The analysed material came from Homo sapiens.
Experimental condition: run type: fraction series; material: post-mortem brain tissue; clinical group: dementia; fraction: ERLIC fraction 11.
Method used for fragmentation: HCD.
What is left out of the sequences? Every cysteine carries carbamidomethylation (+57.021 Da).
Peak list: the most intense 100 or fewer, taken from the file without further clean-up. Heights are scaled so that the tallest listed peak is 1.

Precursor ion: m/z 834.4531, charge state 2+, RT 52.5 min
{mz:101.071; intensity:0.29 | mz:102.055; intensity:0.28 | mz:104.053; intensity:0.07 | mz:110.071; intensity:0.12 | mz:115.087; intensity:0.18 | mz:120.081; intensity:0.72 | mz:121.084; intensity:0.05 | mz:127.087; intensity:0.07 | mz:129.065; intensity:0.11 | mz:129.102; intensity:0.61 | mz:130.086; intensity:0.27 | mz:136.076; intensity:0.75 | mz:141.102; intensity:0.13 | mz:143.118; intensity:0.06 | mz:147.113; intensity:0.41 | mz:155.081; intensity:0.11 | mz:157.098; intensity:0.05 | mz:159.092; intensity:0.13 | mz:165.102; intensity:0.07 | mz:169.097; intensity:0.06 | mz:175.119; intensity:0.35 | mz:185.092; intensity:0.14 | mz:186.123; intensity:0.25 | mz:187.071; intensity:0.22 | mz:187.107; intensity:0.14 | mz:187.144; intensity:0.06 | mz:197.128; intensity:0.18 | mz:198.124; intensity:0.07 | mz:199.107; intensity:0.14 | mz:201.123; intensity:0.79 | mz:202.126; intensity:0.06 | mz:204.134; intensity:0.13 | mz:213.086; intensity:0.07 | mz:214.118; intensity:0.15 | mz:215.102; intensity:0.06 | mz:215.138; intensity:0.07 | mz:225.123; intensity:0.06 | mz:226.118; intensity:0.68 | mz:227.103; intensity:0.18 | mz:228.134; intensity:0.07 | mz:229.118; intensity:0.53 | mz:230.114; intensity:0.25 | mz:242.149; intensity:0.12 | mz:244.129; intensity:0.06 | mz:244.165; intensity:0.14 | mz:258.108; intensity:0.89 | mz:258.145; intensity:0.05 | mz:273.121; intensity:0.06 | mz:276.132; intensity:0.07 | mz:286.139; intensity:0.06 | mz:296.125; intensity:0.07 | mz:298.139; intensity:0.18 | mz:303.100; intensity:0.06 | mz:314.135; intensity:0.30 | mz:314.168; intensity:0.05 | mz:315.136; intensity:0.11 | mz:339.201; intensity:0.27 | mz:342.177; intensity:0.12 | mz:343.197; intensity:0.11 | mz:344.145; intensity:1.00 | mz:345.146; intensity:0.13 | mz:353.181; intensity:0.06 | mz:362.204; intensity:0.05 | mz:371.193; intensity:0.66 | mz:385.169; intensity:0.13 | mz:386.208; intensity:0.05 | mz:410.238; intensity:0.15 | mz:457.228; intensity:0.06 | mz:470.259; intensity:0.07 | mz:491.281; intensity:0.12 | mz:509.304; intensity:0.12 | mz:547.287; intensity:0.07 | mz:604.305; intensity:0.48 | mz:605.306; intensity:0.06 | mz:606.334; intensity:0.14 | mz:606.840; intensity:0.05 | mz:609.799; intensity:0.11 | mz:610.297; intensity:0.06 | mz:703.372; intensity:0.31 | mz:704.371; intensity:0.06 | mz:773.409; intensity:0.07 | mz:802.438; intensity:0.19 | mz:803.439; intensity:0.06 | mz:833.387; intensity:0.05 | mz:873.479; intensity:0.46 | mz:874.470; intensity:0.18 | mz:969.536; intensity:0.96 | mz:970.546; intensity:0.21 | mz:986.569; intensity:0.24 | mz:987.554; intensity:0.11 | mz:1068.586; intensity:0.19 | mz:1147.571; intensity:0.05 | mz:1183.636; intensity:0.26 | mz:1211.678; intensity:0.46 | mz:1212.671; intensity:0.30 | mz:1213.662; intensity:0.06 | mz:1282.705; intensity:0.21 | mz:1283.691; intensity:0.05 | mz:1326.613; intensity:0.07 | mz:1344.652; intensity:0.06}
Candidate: DLDLPQIAVVGGQSAGK (0.99)
Modified residues: none
Elemental formula: C72H122N20O25
Calculated mass: 1666.8890 Da
Precursor mass error: +1.6 ppm
Share of listed intensity explained: 48%
Protein: Dynamin-1 (DNM1, Q05193)
Position in protein: 28-44
Organism: Homo sapiens
Observed mass: 1666.892 Da
Peak annotations: 101.071 is imm Q, 129.102 is y1-H2O, 130.086 is y1-NH3, 147.113 is y1, 186.123 is y2-H2O, 187.107 is y2-NH3, 201.123 is a2, 202.126 is a2 iso1, 204.134 is y2, 214.118 is internal VGG, 229.118 is b2, 258.145 is y3-NH3, 273.121 is internal GQS, 339.201 is internal LPQ, 342.177 is internal VGGQ, 344.145 is b3, 345.146 is b3 iso1, 362.204 is y4, 410.238 is internal PQIA, 457.228 is b4, 509.304 is internal PQIAV, 547.287 is y6, 604.305 is y7, 605.306 is y7 iso1, 606.334 is y13(2+), 606.840 is y13(2+) iso1, 703.372 is y8, 704.371 is y8 iso1, 802.438 is y9, 803.439 is y9 iso1, 873.479 is y10, 969.536 is y11-NH3, 970.546 is y11-NH3 iso1, 986.569 is y11, 1211.678 is y13, 1212.671 is y13 iso1